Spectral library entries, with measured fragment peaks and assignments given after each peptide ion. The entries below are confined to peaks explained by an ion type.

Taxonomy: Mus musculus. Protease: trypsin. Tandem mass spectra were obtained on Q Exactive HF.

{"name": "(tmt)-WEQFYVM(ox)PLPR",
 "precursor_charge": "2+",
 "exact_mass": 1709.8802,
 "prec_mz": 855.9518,
 "peaks": [[101.072,6,"Imm-Q"],[102.056,7,"Imm-E"],[112.087,6,"Imm-R-NH3"],[120.081,25,"Imm-F"],[136.076,32,"Imm-Y"],[158.093,8,"y1-NH3"],[175.119,26,"y1"],[230.171,100,"tag ion"],[255.146,18,"y2-NH3"],[272.172,6,"y2"],[388.256,4,"a1"],[416.251,7,"b1"],[482.309,6,"y4"],[517.299,3,"a2"],[545.294,8,"b2"],[673.352,12,"b3"],[792.426,6,"a4"],[820.420,13,"b4"],[823.951,10,"precursor-CH4SO²⁺"],[824.450,12,"precursor-CH4SO²⁺+i"],[955.488,5,"a5"],[983.484,11,"b5"],[1082.554,4,"b6"],[1102.610,4,"y9-CH4SO"],[1165.590,3,"b7-CH4SO"],[1231.648,4,"y10-CH4SO"]]}
Estimated probability: 99%

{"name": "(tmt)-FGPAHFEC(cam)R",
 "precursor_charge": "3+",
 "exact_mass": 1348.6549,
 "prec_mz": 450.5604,
 "peaks": [[110.072,100,"Imm-H"],[112.087,3,"Imm-R-NH3"],[120.081,14,"Imm-F"],[133.043,5,"Imm-C(cam)"],[158.093,6,"y1-NH3"],[175.119,12,"y1"],[209.103,2,"AH internal"],[230.170,17,"tag ion"],[249.124,3,"FE-CO internal"],[257.140,5,"HF-CO internal"],[277.118,3,"FE internal"],[285.135,4,"HF internal"],[318.123,9,"y2-NH3"],[335.150,19,"y2"],[349.244,9,"a1"],[356.173,1,"AHF internal"],[370.208,2,"b5²⁺"],[374.664,3,"y5²⁺"],[377.239,15,"b1"],[406.265,4,"a2"],[434.260,46,"b2"],[437.150,1,"FEC(cam) internal"],[446.181,2,"y3-H2O"],[447.164,1,"y3-NH3"],[464.193,8,"y3"],[531.314,7,"b3"],[574.356,33,"a4"],[594.235,2,"y4-NH3"],[602.351,22,"b4"],[611.261,23,"y4"],[748.321,5,"y5"],[819.358,2,"y6"]]}
Estimated probability: 99%

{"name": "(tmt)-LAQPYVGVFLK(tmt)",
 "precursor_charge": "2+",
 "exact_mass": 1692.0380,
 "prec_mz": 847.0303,
 "peaks": [[120.081,11,"Imm-F"],[136.076,6,"Imm-Y"],[200.103,4,"AQ internal"],[230.171,100,"tag ion"],[233.129,10,"PY-CO internal"],[261.124,11,"PY internal"],[304.165,1,"GVF internal"],[315.260,24,"a1"],[343.255,41,"b1"],[360.192,5,"PYV internal"],[376.276,39,"y1"],[386.297,9,"a2"],[414.292,53,"b2"],[417.215,9,"PYVG internal"],[489.360,17,"y2"],[514.356,20,"a3"],[516.283,3,"PYVGV internal"],[542.351,50,"b3"],[636.430,26,"y3"],[639.405,2,"b4"],[663.349,1,"PYVGVF internal"],[735.499,5,"y4"],[774.473,9,"a5"],[792.520,17,"y5"],[802.468,14,"b5"],[873.542,2,"a6"],[891.588,9,"y6"],[901.537,5,"b6"],[958.559,8,"b7"],[1054.653,5,"y7"],[1057.627,2,"b8"],[1151.707,19,"y8"],[1262.735,2,"y9-NH3"],[1350.803,1,"y10"]]}
Estimated probability: 99%

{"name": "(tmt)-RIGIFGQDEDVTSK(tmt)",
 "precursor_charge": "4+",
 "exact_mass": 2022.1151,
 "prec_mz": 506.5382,
 "peaks": [[101.072,15,"Imm-Q"],[102.055,32,"Imm-E"],[112.087,4,"Imm-R-NH3"],[120.081,80,"Imm-F"],[217.082,4,"DE-CO internal"],[227.066,11,"DE-H2O internal"],[230.170,87,"tag ion"],[245.077,9,"DE internal"],[376.276,100,"y1"],[386.271,4,"b1"],[408.767,10,"b5²⁺"],[437.279,9,"b6²⁺"],[445.298,4,"y2-H2O"],[463.308,99,"y2"],[501.308,22,"b7²⁺"],[539.350,17,"b3-NH3"],[550.310,17,"b8-NH3²⁺"],[558.822,86,"b8²⁺"],[564.356,62,"y3"],[623.345,12,"b9²⁺"],[641.469,6,"a4"],[652.437,21,"b4-NH3"],[669.457,8,"b4"],[680.858,67,"b10²⁺"],[788.537,4,"a5"],[799.503,10,"b5-NH3"],[816.530,3,"b5"]]}
Estimated probability: 99%

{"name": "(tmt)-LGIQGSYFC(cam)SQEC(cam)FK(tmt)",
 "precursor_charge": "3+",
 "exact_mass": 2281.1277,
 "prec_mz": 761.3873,
 "peaks": [[101.072,12,"Imm-Q"],[120.081,100,"Imm-F"],[133.043,15,"Imm-C(cam)"],[136.076,48,"Imm-Y"],[216.098,7,"SQ internal"],[220.075,3,"C(cam)S-CO internal"],[230.171,75,"tag ion"],[240.098,2,"QE-H2O internal"],[248.070,2,"C(cam)S internal"],[258.109,3,"QE internal"],[280.112,3,"FC(cam)-CO internal"],[308.107,3,"FC(cam) internal"],[315.260,5,"a1"],[343.255,10,"b1"],[345.141,2,"SQE internal"],[376.130,2,"C(cam)SQ internal"],[376.276,51,"y1"],[400.276,21,"b2"],[485.366,11,"a3"],[513.361,26,"b3"],[523.345,30,"y2"],[613.425,4,"a4"],[641.420,18,"b4"],[683.376,29,"y3"],[698.441,17,"b5"],[757.479,15,"a6"],[767.463,23,"b6-H2O"],[785.474,35,"b6"],[794.411,3,"y4-H2O"],[812.418,16,"y4"],[920.543,17,"a7"],[923.451,7,"y5-NH3"],[930.526,5,"b7-H2O"],[940.479,3,"y5"],[948.537,26,"b7"],[1027.509,5,"y6"],[1067.610,5,"a8"],[1095.608,7,"b8"],[1187.544,2,"y7"]]}
Estimated probability: 99%